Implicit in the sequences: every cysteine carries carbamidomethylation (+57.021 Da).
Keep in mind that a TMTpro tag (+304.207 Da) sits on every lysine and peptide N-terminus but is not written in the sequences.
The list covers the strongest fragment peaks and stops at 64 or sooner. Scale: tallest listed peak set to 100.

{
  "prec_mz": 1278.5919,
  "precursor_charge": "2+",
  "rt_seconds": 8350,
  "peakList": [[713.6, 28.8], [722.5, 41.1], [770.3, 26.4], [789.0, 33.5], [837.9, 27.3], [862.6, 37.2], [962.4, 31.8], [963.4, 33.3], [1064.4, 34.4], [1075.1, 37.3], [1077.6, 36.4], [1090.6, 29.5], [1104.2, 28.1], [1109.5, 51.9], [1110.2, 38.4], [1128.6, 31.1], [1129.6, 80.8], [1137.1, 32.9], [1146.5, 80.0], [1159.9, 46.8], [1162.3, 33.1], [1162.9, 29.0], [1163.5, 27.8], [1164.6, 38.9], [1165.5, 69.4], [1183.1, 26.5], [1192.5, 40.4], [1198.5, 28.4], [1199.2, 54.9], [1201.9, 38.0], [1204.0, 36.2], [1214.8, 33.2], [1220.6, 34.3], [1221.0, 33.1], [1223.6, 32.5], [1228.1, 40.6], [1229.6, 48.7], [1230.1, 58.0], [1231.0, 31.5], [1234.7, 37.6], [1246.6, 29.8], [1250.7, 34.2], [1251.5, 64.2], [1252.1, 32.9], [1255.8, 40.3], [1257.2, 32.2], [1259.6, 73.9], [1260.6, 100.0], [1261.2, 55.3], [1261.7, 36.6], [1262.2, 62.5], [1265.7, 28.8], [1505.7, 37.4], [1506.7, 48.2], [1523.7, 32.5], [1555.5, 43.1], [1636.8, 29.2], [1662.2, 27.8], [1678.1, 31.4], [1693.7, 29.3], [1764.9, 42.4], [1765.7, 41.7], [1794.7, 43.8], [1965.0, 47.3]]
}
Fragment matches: 962.4 is y9, 1164.6 is y11, 1265.7 is y12, 1523.7 is b13, 1636.8 is y16, 1693.7 is y17, 1764.9 is y18, 1794.7 is b16, 1965.0 is y20
Hits:
#1 SEAAEAGNGAETMAAEAESAQTR: probable
Chemical formula: C95[13C]7H167N29[15N]2O43S; Calculated mass: 2555.1730 Da; Mass error: -1.5 ppm; Backbone bonds with an ion: 9 of 22; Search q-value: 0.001; Source protein: A-kinase anchor protein 8 (AKAP8, O43823); Species: Homo sapiens; Order taken from the database: S1-A3, A4-E5, N8-E11, A15-E16, A17-R23

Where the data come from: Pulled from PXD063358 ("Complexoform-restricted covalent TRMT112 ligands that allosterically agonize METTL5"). The sample derives from Homo sapiens. Sample details: strain: Ramos; material: cells; extract: streptavidin enrichment of probe-labelled proteins (protein-directed ABPP); method: TMT multiplex, MS3, Orbitrap; multiplexed conditions: DMSO or competitors FWG-1A, FWG-1B, FWG-2A, FWG-2B (50 µM, 3 h) followed by alkyne probes FWG-3A, FWG-3B, FWG-4A, FWG-4B (10 µM, 1 h); fraction: 02. Proteins were subjected to digestion with trypsin. The data were collected using CID fragmentation. Fragment m/z values are accurate only to about 0.5.